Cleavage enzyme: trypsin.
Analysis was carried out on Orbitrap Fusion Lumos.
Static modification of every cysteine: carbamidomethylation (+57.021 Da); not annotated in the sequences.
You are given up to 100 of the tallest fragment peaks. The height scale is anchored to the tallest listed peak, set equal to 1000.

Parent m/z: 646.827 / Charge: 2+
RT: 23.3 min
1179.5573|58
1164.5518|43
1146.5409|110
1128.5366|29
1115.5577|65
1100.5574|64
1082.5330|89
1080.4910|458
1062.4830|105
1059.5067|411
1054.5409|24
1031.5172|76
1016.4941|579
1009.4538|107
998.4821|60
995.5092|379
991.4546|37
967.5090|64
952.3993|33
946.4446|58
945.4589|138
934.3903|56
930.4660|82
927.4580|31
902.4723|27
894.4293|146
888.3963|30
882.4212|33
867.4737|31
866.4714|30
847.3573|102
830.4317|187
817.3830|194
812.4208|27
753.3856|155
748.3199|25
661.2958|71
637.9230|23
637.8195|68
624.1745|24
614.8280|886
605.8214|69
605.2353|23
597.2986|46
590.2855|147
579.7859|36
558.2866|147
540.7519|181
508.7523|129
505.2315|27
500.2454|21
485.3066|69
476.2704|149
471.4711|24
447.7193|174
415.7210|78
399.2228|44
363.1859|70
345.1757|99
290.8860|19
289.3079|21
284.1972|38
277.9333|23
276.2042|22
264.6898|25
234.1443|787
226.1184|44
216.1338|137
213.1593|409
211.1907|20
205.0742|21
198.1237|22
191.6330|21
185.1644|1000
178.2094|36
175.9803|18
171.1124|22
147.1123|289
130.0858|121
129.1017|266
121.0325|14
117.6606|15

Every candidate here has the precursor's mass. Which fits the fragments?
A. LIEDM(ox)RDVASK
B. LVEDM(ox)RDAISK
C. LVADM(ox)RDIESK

Choice C, LVADM(ox)RDIESK. Counting the matched b and y ions gives 6 for A, 10 for B and 19 for C.

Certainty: 99%
Peak annotations: 185.1644 -> a2 | 614.8280 -> prec-CH4SO++ | 234.1443 -> y2 | 1016.4941 -> y9-CH4SO | 1080.4910 -> y9 | 1059.5067 -> b9 | 213.1593 -> b2 | 995.5092 -> b9-CH4SO | 147.1123 -> y1 | 129.1017 -> y1-H2O | 817.3830 -> b7 | 830.4317 -> y7-CH4SO | 540.7519 -> y9++ | 447.7193 -> y7++ | 753.3856 -> b7-CH4SO | 476.2704 -> y4 | 558.2866 -> y10-CH4SO++ | 590.2855 -> y10++ | 894.4293 -> y7 | 945.4589 -> y8-CH4SO | 216.1338 -> y2-H2O | 508.7523 -> y9-CH4SO++ | 130.0858 -> y1-NH3 | 1146.5409 -> b10 | 1009.4538 -> y8 | 1062.4830 -> y9-H2O | 345.1757 -> y3-H2O | 930.4660 -> b8 | 415.7210 -> y7-CH4SO++ | 1031.5172 -> a9 | 363.1859 -> y3 | 637.8195 -> prec-H2O++ | 1115.5577 -> y10-CH4SO | 1179.5573 -> y10 | 399.2228 -> b4 | 284.1972 -> b3 | 991.4546 -> y8-H2O | 867.4737 -> b8-CH4SO isotope | 866.4714 -> b8-CH4SO | 1128.5366 -> b10-H2O | 902.4723 -> a8 | 505.2315 -> y8++ | 171.1124 -> int. VA